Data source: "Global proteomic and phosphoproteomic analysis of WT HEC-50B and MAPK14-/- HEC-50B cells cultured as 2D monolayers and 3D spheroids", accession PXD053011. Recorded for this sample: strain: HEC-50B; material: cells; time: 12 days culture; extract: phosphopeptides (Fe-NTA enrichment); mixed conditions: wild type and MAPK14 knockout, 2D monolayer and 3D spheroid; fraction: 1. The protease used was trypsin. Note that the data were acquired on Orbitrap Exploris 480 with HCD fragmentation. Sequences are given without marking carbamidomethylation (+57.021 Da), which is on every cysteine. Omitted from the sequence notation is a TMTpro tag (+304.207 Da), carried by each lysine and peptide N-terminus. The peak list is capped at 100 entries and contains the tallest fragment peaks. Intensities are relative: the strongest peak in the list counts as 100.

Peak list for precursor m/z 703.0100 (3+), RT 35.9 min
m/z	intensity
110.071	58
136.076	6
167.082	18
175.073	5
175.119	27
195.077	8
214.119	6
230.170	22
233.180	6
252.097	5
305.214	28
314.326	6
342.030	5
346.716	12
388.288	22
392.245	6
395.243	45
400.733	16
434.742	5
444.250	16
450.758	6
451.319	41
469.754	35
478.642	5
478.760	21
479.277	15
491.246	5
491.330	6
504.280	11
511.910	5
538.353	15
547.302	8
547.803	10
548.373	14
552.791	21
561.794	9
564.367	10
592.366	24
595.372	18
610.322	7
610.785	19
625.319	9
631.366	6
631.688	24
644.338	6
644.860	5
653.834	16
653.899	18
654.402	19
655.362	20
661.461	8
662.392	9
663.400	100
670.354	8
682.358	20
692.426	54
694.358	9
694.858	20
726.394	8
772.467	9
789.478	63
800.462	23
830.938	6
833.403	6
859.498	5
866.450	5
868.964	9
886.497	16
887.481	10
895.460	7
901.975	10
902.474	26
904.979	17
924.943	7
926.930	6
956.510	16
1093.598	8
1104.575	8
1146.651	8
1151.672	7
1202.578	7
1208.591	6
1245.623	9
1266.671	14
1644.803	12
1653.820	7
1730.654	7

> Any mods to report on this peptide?
Yes. Modification list: phosphorylation on S7 and phosphorylation on S9.

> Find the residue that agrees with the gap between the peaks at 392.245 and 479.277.
They sit 87.032 apart, and that matches serine (S) (residue mass 87.032).

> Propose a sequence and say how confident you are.
SSIAHSS[Phospho]PS[Phospho]PPGSK
ID confidence: 0.98

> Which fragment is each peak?
110.071,imm. H
305.214,intact tag
346.716,y4(2+)
392.245,b1
395.243,y5(2+)
400.733,b5(2+)
444.250,b6(2+)
451.319,y1
478.760,b7-98(2+)
479.277,b2
538.353,y2
564.367,a3
592.366,b3
595.372,y3
610.785,b9-98(2+)
663.400,b4
670.354,p-98(3+)
692.426,y4
772.467,a5
789.478,y5
800.462,b5
859.498,a6
887.481,b6
956.510,b7-98

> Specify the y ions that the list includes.
y1, y2, y3, y4 and y5.

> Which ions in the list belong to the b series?
b1, b2, b3, b4, b5 and b6.

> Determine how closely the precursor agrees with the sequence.
m/z (calc) = 703.0088; error = +1.7 ppm.